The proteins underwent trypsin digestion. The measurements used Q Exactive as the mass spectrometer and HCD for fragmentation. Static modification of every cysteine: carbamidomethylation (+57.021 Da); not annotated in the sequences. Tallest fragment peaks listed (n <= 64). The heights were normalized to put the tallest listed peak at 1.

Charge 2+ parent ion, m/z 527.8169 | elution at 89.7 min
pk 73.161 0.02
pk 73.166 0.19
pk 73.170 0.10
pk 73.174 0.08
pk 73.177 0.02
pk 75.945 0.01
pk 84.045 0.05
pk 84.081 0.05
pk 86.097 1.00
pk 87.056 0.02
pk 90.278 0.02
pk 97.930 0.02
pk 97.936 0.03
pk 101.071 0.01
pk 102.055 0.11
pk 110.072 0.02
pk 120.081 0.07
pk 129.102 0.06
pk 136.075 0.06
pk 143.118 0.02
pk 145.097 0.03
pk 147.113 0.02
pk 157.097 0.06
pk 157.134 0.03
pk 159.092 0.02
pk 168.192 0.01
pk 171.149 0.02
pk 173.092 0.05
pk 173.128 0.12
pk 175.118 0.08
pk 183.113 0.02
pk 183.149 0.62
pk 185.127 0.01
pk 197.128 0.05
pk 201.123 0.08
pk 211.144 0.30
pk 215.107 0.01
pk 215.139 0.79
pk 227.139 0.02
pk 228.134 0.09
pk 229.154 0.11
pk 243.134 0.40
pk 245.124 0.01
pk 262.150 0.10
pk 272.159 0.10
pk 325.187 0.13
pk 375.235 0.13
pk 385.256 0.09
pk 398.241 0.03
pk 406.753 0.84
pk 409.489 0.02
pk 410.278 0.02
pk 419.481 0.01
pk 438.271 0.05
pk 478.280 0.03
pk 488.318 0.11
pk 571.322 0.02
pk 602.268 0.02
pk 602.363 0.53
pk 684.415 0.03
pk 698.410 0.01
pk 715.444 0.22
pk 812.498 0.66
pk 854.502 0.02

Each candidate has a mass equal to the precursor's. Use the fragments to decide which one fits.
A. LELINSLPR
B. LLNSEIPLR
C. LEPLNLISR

It's C: LEPLNLISR. b and y ions with a match: 5 for A, 2 for B and 9 for C.

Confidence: near certain, 99%
Annotation:
ion	m/z
y1	175.118
y2	262.150
y3	375.235
y4	488.318
y5	602.363
y6	715.444
y7	812.498
y7²⁺	406.753
b2	243.134
y2-NH3	245.124
y7-NH3²⁺	398.241
a2	215.139
IS-CO internal	173.128
IS-H2O internal	183.113
PL-CO internal	183.149
IS internal	201.123
PL internal	211.144
LN internal	228.134
PLN internal	325.187
PLNL internal	438.271
immonium E-H2O	84.045
immonium L/I	86.097
immonium N	87.056
immonium E	102.055